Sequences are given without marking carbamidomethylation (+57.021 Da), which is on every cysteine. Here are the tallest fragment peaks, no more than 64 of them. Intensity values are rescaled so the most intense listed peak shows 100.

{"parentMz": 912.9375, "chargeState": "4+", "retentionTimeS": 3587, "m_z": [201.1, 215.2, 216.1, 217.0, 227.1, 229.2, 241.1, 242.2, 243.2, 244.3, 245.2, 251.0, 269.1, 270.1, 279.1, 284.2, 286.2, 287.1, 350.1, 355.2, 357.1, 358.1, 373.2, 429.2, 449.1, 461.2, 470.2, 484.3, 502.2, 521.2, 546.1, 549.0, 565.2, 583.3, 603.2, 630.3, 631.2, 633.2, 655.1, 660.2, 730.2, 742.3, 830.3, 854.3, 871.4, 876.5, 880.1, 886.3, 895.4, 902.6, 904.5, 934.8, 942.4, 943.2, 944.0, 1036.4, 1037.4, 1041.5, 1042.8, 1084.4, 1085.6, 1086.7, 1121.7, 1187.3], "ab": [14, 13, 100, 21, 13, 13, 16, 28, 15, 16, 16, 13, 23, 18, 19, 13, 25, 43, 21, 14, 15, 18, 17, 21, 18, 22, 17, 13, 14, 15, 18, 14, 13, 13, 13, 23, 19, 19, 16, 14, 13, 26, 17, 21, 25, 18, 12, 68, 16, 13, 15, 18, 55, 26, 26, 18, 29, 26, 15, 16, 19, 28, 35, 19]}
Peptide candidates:
* NTAYDLGIALEDMAVWDPM(+15.99)KDELVAESGHTNVK (confidence 99%)
Modifications: oxidation on M19
Elemental formula: C158H246N40O55S2
Bond coverage: 12 of 32
Order taken from the database: N1-T2, Y4-D5, L6-D12, A14-V15, W16-D17, P18-L23, S27-H29, T30-K33
Assigned peaks: b2 (216.1) | y16²⁺ (886.3) | y9 (942.4) | b3 (287.1) | y20²⁺ (1121.7) | y7 (742.3) | y10 (1041.5) | y9 isotope (943.2) | y8 (871.4) | b3-H2O (269.1) | y4 (461.2) | y8-NH3 (854.3) | y21²⁺ (1187.3) | y18²⁺ (1036.4) | b8-H2O or y22³⁺ (830.3) | b5 (565.2) | y2-NH3 (229.2)

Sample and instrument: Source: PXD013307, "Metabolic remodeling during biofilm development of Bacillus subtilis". Sample organism: Bacillus subtilis subsp. subtilis NCIB 3610 = ATCC 6051 = DSM 10. Experimental condition: strain: NCIB 3610; material: pellicle biofilm cells; time: 28 h. The peptides result from digestion with trypsin. The spectra were recorded with HCD fragmentation. Fragment masses are of low resolution, good to about 0.5 m/z.